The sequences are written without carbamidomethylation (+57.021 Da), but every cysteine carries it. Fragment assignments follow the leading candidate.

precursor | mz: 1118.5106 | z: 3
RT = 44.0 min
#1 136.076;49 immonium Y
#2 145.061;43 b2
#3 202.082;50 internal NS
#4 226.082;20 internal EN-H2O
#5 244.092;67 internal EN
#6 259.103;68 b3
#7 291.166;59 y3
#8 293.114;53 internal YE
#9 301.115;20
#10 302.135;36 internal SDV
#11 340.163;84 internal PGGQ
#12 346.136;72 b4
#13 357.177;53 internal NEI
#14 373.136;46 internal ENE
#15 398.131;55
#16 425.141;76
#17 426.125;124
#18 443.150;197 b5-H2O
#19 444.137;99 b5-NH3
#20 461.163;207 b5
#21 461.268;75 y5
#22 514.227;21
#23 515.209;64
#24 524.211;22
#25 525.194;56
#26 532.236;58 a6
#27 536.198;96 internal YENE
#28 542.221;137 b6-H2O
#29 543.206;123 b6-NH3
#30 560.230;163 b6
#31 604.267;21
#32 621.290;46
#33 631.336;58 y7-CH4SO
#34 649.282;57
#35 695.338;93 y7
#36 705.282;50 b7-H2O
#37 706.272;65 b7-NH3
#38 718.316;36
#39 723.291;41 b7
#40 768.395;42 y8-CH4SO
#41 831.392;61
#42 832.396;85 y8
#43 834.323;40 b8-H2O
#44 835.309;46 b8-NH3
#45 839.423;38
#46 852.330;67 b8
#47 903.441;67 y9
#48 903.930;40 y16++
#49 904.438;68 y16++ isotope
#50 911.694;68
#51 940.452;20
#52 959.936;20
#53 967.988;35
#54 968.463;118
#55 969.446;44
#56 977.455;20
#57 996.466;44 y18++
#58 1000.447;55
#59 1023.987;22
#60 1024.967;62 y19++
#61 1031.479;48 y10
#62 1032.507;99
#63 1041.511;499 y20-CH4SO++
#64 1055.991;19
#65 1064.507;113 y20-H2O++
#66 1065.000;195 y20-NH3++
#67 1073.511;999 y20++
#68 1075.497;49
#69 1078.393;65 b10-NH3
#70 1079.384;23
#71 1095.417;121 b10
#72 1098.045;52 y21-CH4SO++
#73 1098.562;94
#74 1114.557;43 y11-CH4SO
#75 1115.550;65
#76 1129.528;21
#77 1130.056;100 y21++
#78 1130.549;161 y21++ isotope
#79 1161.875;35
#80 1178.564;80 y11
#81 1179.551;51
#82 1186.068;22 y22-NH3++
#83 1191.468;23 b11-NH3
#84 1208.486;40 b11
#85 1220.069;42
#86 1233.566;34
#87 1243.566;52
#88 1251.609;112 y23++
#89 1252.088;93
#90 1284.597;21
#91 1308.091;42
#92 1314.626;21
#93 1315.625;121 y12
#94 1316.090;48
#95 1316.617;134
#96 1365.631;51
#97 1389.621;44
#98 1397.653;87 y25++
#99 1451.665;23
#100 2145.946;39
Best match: SGNSDVYENEIPGGQYTNLHFQAHSM(ox)GLGSK
Assignment confidence: 0.99
Modified residues: oxidation on M26 | Elemental formula: C143H213N41O51S | Mass error: +1.3 ppm | Observed mass: 3352.510 Da | Residues the ladder does not order: S1-G2, N9-E10, G14-Q15, Y16-L19, S25-M26, G27-L28, G29-K31

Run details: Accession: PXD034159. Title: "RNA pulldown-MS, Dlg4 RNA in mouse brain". Species of origin: Mus musculus. Adult mouse brain lysate incubated with 5'-biotin RNA probes (A or m6A) on streptavidin-agarose, washed, eluted with free biotin; LC-MS/MS on Q Exactive HF, some runs by MudPIT. Sample details: material: brain lysate; extract: RNA pulldown eluate (biotin elution). The protease used was trypsin. The experiment used Q Exactive HF as its mass spectrometer.